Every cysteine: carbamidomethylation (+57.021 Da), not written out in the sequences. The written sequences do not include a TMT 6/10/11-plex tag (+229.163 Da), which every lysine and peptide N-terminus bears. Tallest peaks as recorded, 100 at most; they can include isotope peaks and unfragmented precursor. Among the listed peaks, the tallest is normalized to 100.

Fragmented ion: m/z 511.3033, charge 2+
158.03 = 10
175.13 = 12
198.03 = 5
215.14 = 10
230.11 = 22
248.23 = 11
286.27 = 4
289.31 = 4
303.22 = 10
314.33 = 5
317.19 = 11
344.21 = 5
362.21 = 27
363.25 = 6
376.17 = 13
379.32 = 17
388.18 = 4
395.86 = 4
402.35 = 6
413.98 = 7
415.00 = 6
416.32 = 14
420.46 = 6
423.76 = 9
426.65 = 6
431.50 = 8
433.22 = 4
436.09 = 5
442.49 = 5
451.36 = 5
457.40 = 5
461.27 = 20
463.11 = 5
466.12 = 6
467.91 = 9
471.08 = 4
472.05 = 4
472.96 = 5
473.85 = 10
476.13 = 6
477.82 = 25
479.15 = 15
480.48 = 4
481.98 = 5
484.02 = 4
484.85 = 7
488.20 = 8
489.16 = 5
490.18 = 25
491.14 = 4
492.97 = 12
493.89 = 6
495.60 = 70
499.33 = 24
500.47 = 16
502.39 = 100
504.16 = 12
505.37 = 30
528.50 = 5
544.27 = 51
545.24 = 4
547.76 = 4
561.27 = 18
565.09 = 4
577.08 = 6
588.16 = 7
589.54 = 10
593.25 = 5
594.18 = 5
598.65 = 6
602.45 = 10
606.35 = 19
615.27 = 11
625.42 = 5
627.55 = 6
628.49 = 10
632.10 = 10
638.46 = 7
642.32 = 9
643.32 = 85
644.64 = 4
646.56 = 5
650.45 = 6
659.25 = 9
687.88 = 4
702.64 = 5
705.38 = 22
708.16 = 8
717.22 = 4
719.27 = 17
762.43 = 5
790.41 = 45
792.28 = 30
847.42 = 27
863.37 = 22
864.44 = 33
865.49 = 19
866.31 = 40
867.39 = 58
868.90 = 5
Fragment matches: 158.03 = y1-NH3, 175.13 = y1, 317.19 = b1, 388.18 = a2, 416.32 = b2, 502.39 = prec-H2O 2+, 544.27 = b3, 545.24 = b3 iso1, 606.35 = y5, 625.42 = b4-H2O, 643.32 = b4, 705.38 = y6, 762.43 = a5, 790.41 = b5, 847.42 = b6
ID: SVQVFGR
Est. probability: 0.99
Mods: only the fixed ones
Chemical formula: C43[13C]4H77N12[15N]O12
Precursor error: +0.1 ppm
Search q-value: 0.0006
Protein's organism: Paratrimastix pyriformis
Precursor neutral mass: 1020.592 Da

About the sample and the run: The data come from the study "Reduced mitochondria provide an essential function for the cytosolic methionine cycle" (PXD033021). Sample organism: Paratrimastix pyriformis. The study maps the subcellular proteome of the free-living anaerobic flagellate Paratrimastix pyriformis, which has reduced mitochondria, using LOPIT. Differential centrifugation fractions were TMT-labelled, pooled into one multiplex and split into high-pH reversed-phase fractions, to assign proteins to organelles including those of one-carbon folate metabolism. The enzyme used for digestion was trypsin. Instrument used: Orbitrap Fusion. Fragmentation used: CID. Fragments were measured at unit resolution, so match them within 0.5 m/z.